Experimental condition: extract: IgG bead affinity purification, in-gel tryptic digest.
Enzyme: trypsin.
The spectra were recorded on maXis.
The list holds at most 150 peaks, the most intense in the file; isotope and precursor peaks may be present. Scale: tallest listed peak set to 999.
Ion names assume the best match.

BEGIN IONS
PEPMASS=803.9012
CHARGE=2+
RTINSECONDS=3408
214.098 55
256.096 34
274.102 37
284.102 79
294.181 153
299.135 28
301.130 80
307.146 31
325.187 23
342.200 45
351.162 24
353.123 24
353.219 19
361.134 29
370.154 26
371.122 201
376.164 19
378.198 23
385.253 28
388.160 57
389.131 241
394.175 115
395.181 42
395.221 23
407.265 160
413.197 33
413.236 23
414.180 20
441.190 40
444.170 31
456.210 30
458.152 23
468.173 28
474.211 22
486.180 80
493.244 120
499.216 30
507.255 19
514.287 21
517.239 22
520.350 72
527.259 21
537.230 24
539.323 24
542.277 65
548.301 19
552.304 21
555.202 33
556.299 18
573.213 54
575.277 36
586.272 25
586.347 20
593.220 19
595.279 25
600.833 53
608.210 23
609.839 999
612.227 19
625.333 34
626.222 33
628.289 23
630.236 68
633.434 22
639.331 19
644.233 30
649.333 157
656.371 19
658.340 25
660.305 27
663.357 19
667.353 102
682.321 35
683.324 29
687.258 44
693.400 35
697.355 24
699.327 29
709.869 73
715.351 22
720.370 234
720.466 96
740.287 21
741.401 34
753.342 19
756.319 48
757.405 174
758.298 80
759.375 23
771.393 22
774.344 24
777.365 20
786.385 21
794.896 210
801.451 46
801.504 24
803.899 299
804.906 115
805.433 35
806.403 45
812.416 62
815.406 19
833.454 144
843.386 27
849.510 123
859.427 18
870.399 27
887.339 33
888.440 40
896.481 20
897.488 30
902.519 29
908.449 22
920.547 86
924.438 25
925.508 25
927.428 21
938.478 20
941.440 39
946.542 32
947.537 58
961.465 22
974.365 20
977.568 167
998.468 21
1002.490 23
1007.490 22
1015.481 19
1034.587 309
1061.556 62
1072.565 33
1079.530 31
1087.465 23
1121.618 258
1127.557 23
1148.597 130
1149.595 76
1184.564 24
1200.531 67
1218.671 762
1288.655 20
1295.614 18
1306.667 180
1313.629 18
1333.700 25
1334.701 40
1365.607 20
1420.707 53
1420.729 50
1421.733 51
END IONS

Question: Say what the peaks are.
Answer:
b3-H2O: 256.096
b3: 274.102
y2: 294.181
PSGG internal: 299.135
a4: 361.134
b4-H2O: 371.122
b4: 389.131
y3: 407.265
b5-H2O: 468.173
b5: 486.180
PSGGAE internal: 499.216
y4: 520.350
y11-H2O++: 552.304
b6-H2O: 555.202
b6: 573.213
y12-H2O++: 600.833
y12++: 609.839
b7-H2O: 612.227
b7: 630.236
y5: 633.434
y13++: 667.353
b8: 687.258
y6: 720.466
b9-H2O: 740.287
b9: 758.298
p-H2O++: 794.896
p++: 803.899
y7: 849.510
b10: 887.339
y8: 920.547
b11: 974.365
y9: 977.568
y10: 1034.587
y11: 1121.618
b13: 1200.531
y12: 1218.671
b14-H2O: 1295.614
b14: 1313.629
y13: 1333.700
y13 isotope: 1334.701
y14: 1420.729
y14 isotope: 1421.733

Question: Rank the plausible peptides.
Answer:
#1 GESDPSGGAESLLLFK 99%

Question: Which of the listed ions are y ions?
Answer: y2, y3, y4, y5, y6, y7, y8, y9, y10, y11, y12, y13 and y14.

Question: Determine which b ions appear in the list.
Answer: b3, b4, b5, b6, b7, b8, b9, b10, b11, b13 and b14.

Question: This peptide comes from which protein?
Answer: Brefeldin A-inhibited guanine nucleotide-exchange protein 2 (BIG2, Q9LZX8), residues 121 to 136; it is shared, with other genes numbering 4.

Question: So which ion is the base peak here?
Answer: Assignment for m/z 609.839: y12++, i.e. the last 12 residues (PSGGAESLLLFK), charge 2+.